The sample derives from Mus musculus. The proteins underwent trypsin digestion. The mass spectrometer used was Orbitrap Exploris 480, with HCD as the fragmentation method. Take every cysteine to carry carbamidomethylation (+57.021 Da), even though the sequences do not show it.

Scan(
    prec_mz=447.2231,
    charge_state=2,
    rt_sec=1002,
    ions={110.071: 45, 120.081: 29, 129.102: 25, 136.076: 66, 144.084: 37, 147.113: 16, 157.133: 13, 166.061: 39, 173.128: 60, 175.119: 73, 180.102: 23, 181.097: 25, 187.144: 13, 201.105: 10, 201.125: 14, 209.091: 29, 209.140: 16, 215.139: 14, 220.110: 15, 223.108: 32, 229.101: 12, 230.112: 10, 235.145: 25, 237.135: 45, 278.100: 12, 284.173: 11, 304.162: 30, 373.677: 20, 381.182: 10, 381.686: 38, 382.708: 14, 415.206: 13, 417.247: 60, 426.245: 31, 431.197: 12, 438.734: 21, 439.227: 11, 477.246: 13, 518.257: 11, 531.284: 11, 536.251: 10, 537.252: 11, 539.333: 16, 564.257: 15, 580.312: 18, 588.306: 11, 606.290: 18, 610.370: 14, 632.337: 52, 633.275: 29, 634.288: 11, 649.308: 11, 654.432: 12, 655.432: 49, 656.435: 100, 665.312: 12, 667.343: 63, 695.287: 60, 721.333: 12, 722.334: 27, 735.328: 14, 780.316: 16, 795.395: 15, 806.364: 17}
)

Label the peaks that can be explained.
ion	m/z
y1+ +R	175.119
y2+ +E	304.162
y3+ +L	417.247
y4+ +Y	580.312
y5+ +S	667.343
b2-H2O+	209.091
Imm-Y	136.076

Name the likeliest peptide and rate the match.
EPSYLER
Assignment confidence: very high

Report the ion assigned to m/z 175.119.
mz=175.119; ion=y1+; description=the last residue (R), charge 1+

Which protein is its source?
WD repeat-containing protein 18 (Wdr18, Q4VBE8), residues 369 to 375.

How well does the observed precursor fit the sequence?
Taking 447.2218 as the calculated m/z, the error equals +2.9 ppm.

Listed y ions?
y1, y2, y3, y4 and y5.